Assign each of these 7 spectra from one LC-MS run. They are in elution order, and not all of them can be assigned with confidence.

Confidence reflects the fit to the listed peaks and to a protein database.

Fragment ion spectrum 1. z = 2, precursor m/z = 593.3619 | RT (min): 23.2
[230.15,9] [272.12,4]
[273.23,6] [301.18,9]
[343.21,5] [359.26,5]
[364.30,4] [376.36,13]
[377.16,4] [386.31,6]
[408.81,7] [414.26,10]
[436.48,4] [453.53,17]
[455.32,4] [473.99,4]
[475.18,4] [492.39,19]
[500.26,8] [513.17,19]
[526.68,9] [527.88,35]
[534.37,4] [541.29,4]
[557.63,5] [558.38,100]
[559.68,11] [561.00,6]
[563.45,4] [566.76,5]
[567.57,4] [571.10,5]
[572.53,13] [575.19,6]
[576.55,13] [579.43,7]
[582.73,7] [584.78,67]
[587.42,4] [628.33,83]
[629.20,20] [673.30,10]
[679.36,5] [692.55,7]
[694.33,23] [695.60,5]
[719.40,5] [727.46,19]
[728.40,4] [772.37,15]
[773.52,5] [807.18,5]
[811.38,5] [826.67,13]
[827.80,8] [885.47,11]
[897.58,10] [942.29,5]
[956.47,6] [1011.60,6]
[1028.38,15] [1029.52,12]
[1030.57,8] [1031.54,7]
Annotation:
m/z 359.26: y3+ +ALR
m/z 513.17: y5+ +PG
m/z 772.37: y8+ +AST
m/z 885.47: y9+ +I
m/z 301.18: b1+ +[TMT6plex]-A
m/z 414.26: b2+ +I
m/z 673.30: b5+ +AST
m/z 1011.60: b9+
m/z 273.23: a1+
m/z 386.31: a2+
m/z 584.78: p-H2O++
m/z 773.52: y8+ isotope
Best candidate: [TMT6plex]-AIASTPGALR
Est. probability: 50%

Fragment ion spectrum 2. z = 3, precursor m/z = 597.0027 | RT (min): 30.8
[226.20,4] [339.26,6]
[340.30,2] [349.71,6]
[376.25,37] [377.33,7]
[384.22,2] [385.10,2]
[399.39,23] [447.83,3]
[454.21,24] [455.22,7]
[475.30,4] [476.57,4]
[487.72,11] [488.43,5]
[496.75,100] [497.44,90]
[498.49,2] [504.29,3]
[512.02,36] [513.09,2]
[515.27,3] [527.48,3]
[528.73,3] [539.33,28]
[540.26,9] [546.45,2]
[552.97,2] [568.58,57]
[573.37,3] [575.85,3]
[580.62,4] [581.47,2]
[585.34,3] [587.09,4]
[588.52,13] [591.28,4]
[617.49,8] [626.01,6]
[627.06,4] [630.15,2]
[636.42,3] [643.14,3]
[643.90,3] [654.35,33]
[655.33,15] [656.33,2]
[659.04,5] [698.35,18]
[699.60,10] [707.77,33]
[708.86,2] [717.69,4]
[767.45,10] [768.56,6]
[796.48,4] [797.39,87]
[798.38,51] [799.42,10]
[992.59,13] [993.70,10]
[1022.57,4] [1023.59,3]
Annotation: nothing assigned
Best candidate: not identified

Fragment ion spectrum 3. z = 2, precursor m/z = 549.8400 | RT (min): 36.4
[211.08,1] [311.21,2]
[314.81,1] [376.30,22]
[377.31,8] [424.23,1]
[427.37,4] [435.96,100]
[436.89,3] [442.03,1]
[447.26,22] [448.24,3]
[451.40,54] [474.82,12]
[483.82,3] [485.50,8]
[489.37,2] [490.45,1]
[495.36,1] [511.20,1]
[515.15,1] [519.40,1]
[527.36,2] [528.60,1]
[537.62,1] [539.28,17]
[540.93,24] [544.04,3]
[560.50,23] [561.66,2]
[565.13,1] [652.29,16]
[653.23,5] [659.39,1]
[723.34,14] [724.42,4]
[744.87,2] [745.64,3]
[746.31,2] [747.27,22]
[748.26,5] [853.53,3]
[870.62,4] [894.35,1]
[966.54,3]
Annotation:
m/z 376.30: y1+ +K[TMT6plex]
m/z 447.26: y2+ +A
m/z 560.50: y3+ +L
m/z 870.62: y6+ +PNV
m/z 435.96: y6++
m/z 485.50: y7++ +V
m/z 539.28: b5+
m/z 652.29: b6+ +L
m/z 723.34: b7+ +A
m/z 853.53: y6-NH3+
m/z 540.93: p-H2O++
m/z 377.31: y1+ isotope
m/z 448.24: y2+ isotope
m/z 561.66: y3+ isotope
m/z 653.23: b6+ isotope
m/z 724.42: b7+ isotope
Best candidate: [Acetyl]-SVPNVLAK[TMT6plex]
Est. probability: 90%
Precursor mass error: +0.6 ppm | Source protein: Isoform 8 of Breast cancer anti-estrogen resistance protein 1 (BCAR1, P56945-8) | Position in protein: 2-9 | Protein's organism: Homo sapiens

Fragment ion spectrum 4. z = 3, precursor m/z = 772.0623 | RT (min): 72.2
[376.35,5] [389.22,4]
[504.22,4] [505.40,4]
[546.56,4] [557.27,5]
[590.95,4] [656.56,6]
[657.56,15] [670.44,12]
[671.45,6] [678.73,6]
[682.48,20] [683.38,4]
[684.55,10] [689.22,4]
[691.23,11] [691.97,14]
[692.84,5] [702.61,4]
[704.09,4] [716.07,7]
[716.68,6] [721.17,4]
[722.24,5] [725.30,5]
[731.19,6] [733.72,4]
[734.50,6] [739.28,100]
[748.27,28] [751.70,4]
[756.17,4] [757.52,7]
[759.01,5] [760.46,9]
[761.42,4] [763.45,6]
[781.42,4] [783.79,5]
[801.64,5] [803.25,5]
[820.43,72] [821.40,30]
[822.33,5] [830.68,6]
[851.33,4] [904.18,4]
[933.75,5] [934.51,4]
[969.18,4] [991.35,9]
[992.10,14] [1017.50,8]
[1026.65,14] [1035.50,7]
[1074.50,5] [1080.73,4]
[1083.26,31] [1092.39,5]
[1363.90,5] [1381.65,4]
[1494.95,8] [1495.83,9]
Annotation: nothing assigned
Best candidate: unknown

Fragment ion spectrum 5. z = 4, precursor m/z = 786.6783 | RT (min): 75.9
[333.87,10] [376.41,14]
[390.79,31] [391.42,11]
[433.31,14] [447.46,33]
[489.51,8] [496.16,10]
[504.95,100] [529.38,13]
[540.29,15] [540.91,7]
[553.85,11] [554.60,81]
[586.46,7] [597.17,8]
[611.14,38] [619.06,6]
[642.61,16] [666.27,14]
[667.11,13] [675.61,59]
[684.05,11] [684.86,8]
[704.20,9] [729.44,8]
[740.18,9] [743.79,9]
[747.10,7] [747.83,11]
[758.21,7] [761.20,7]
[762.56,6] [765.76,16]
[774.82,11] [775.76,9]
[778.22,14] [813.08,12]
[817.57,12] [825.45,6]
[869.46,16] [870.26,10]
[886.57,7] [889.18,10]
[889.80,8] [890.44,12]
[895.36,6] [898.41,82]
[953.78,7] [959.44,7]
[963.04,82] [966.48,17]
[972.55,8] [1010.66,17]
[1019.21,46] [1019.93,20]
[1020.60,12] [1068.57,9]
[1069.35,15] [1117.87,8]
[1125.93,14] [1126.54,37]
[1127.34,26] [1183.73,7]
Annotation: nothing assigned
Best candidate: no peptide assigned

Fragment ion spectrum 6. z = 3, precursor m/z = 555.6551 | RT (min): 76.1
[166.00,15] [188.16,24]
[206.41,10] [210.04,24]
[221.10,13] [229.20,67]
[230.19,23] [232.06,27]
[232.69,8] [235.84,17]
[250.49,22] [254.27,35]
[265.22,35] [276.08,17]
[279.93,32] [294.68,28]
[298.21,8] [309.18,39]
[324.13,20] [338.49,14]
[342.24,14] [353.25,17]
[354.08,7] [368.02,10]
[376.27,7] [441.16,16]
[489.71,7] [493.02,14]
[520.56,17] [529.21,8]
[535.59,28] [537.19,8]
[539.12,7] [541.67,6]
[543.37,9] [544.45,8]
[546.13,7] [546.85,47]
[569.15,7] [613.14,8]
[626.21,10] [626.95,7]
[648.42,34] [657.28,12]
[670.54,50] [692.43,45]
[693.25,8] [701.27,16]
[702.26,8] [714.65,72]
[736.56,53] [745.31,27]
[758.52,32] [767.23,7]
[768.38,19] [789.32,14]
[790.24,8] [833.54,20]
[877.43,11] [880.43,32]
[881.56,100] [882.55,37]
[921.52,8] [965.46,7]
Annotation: nothing assigned
Best candidate: no peptide assigned

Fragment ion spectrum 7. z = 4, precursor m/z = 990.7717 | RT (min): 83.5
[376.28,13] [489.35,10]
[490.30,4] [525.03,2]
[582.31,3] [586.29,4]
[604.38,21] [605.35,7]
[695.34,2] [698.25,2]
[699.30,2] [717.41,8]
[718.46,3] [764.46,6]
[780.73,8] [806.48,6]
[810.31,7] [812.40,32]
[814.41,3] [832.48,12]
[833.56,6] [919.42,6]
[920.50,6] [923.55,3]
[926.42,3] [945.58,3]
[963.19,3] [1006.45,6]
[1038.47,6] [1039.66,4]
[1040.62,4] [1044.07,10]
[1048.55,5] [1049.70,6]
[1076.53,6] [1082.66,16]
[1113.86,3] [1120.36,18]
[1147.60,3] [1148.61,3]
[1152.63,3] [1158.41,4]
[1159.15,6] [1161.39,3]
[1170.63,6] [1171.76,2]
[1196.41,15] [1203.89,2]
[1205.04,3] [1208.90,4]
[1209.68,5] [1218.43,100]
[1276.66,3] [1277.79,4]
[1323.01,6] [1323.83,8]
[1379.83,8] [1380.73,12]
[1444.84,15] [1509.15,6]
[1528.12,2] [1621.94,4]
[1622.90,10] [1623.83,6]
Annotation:
m/z 376.28: y1+ +K[TMT6plex]
m/z 489.35: y2+ +L
m/z 604.38: y3+ +D
m/z 717.41: y4+ +I
m/z 832.48: y5+ +D
m/z 945.58: y6+ +L
m/z 780.73: y16+++
m/z 806.48: b5+
m/z 919.42: b6+ +L
m/z 1048.55: b7+ +E
m/z 1147.60: b8+ +V
m/z 1276.66: b9+ +E
m/z 586.29: y3-H2O+
m/z 814.41: y5-H2O+
m/z 490.30: y2+ isotope
m/z 605.35: y3+ isotope
m/z 718.46: y4+ isotope
m/z 833.56: y5+ isotope
Best candidate: [TMT6plex]-GYGWLLEVEDDDPEDNK[TMT6plex]PLLEELDIDLK[TMT6plex]
Est. probability: 99%
Precursor mass error: +0.7 ppm | Source protein: Protein YIPF4 (YIPF4, Q9BSR8) | Position in protein: 59-86 | Protein's organism: Homo sapiens

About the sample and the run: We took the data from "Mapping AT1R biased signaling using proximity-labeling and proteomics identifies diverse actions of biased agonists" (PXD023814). Species: Homo sapiens. Experimental condition: material: cells (streptavidin-enriched proximity-labeled proteins); genotype: doxycycline-inducible AT1R-APEX overexpression; extract: biotin-streptavidin enrichment; method: TMT multiplexed labeling, Orbitrap. Enzyme: trypsin. Ion dissociation was performed by CID. Low-resolution MS/MS; allow 0.5 m/z on fragment masses.